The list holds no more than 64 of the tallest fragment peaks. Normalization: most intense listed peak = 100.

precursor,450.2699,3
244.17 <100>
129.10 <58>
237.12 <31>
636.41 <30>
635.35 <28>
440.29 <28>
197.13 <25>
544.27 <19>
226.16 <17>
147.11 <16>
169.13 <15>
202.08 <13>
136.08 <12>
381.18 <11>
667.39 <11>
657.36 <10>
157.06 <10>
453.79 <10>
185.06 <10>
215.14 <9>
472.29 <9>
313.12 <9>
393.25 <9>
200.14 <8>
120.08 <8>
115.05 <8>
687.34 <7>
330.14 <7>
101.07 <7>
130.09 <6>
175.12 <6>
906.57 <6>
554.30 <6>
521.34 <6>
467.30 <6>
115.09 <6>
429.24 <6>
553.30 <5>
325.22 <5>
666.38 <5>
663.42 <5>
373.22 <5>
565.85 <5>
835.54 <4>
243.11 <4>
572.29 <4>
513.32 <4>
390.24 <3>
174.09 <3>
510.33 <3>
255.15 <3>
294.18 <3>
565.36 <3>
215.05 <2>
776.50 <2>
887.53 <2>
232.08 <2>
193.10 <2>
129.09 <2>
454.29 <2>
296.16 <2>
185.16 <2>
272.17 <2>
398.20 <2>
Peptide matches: {"SNQLAAKPVPVPK": "very high"}
PTMs: none
Formula: C61H105N17O17
Calculated monoisotopic mass: 1347.7874 Da
Precursor error: +0.3 ppm
Bond coverage: 8 of 12
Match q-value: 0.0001
Measured neutral mass: 1347.788 Da
Explained peaks: 244.17 y2, 129.10 y1-18, 636.41 y6, 440.29 y4, 226.16 y2-18, 147.11 y1, 202.08 b2, 453.79 y9(2+), 185.06 b2-17, 313.12 b3-17, 393.25 internal-PVPV, 330.14 b3, 101.07 imm(Q), 130.09 y1-17, 906.57 y9, 325.22 y3-18, 565.85 y11-17(2+), 835.54 y8, 174.09 a2, 510.33 y10(2+), 294.18 internal-PVP

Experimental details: The sample analysed here came from Verticillium dahliae JR2. enzyme=trypsin. Instrument: Q Exactive HF. These are deconvoluted peaks, so an ion of higher charge, the precursor included, can appear at its 1+ m/z.